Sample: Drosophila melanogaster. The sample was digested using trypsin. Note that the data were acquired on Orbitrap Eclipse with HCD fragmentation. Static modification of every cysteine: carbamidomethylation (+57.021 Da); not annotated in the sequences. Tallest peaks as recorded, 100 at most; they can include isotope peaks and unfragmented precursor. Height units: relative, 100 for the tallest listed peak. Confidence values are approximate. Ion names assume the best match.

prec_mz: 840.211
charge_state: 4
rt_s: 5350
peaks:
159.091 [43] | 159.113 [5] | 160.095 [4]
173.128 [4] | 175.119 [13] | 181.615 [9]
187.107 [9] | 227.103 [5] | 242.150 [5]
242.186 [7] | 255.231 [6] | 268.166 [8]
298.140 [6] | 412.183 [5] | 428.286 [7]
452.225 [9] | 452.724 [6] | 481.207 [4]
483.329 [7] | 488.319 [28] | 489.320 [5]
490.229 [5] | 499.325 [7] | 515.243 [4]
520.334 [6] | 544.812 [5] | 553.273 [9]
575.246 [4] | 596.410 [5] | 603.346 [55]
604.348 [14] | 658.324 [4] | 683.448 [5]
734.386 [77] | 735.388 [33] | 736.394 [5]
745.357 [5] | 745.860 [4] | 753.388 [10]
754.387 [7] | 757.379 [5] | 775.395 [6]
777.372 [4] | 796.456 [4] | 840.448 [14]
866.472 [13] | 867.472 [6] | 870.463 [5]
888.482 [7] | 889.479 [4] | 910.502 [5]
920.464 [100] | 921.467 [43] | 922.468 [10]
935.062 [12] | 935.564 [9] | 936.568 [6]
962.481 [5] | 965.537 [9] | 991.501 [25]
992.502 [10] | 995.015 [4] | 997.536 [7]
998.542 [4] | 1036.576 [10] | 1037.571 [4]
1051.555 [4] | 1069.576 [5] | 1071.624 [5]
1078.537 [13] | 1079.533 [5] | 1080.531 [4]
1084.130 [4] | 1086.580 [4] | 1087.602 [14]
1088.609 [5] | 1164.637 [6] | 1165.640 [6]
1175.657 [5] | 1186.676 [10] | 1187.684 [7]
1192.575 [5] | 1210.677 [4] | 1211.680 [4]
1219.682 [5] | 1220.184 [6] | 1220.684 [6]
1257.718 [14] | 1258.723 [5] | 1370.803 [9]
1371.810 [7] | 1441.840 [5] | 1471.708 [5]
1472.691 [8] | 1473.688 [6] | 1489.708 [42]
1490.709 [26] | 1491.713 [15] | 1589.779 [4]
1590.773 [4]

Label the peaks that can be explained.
[(159.091, "Imm-W"), (159.113, "a_2"), (160.095, "Imm-W M+1"), (175.119, "y_1"), (187.107, "b_2"), (227.103, "int. PE"), (242.150, "int. AVA"), (242.186, "int. IK"), (268.166, "b_3-H2O"), (298.140, "int. PEA"), (412.183, "int. PEAN"), (428.286, "int. SLKV"), (452.225, "y_7-NH3 2+"), (452.724, "y_7-NH3 2+ M+1"), (488.319, "y_4"), (489.320, "y_4 M+1"), (490.229, "int. NDFI"), (515.243, "b_5"), (603.346, "y_5"), (604.348, "y_5 M+1"), (734.386, "y_6"), (735.388, "y_6 M+1"), (736.394, "y_6 M+2"), (745.357, "y_13 2+"), (745.860, "y_13 2+ M+1"), (775.395, "b_7"), (870.463, "b_8-H2O"), (888.482, "b_8"), (889.479, "b_8 M+1"), (920.464, "y_7"), (921.467, "y_7 M+1"), (922.468, "y_7 M+2"), (935.062, "b_18 2+"), (935.564, "b_18 2+ M+1"), (991.501, "y_8"), (992.502, "y_8 M+1"), (1078.537, "y_9"), (1079.533, "y_9 M+1"), (1080.531, "y_9 M+2"), (1086.580, "y_20 2+"), (1186.676, "b_11"), (1187.684, "b_11 M+1"), (1192.575, "y_10"), (1210.677, "b_24-H2O 2+"), (1219.682, "b_24 2+"), (1220.184, "b_24 2+ M+1"), (1220.684, "b_24 2+ M+2"), (1257.718, "b_12"), (1258.723, "b_12 M+1"), (1370.803, "b_13"), (1371.810, "b_13 M+1"), (1441.840, "b_14"), (1471.708, "y_13-H2O"), (1472.691, "y_13-NH3"), (1473.688, "y_13-NH3 M+1"), (1489.708, "y_13"), (1490.709, "y_13 M+1"), (1491.713, "y_13 M+2")]

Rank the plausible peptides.
VSVNDFIIKAVAIASLKVPEANSAWMDTVIR - 99%

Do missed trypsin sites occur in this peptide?
Missed after K9 and K17; count 2.

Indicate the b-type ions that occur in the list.
b2, b5, b7, b8, b11, b12, b13, b14, b18 and b24.